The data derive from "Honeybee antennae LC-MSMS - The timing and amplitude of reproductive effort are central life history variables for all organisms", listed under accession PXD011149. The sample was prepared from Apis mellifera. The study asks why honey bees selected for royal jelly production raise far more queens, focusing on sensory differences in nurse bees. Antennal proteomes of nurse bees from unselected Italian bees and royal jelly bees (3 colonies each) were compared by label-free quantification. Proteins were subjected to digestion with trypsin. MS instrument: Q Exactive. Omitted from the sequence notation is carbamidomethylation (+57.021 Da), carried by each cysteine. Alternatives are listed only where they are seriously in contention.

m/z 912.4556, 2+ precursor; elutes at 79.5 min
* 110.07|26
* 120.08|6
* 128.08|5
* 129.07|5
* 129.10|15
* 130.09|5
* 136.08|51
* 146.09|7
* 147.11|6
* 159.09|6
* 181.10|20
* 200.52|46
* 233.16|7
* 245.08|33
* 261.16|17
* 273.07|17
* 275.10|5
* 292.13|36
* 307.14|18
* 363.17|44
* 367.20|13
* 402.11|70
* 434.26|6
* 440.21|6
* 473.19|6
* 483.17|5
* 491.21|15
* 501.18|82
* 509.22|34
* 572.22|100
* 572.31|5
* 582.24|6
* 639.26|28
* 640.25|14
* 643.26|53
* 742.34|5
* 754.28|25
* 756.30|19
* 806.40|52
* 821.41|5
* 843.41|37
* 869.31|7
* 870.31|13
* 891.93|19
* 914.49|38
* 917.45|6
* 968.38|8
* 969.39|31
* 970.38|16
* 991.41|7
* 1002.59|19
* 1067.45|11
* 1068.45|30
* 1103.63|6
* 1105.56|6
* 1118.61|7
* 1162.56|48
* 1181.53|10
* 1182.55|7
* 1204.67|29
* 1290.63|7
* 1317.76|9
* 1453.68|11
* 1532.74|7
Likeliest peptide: YQALWDLQPDNLYGK (fairly confident, 90%)
Mods: none
Elemental formula: C85H122N20O25
Calculated monoisotopic mass: 1822.8890 Da
Precursor mass error: +4.2 ppm
Explained intensity: 22%
Source protein: Dynein heavy chain, cytoplasmic (LOC725068, A0A7M7L8C8)
Position in protein: 1061-1075
Residues the ladder does not order: Y1-Q2, L4-W5, D6-Q8, P9-L12, Y13-G14
Marked peaks:
| m/z | ion |
|---|---|
| 147.11 | y1 |
| 367.20 | y3 |
| 806.40 | y7 |
| 1162.56 | y10 |
| 292.13 | b2 |
| 363.17 | b3 |
| 129.10 | y1-H2O |
| 130.09 | y1-NH3 |
| 275.10 | b2-NH3 |
| 440.21 | int(PDNL) |
| 136.08 | imm(Y) |
| 159.09 | imm(W) |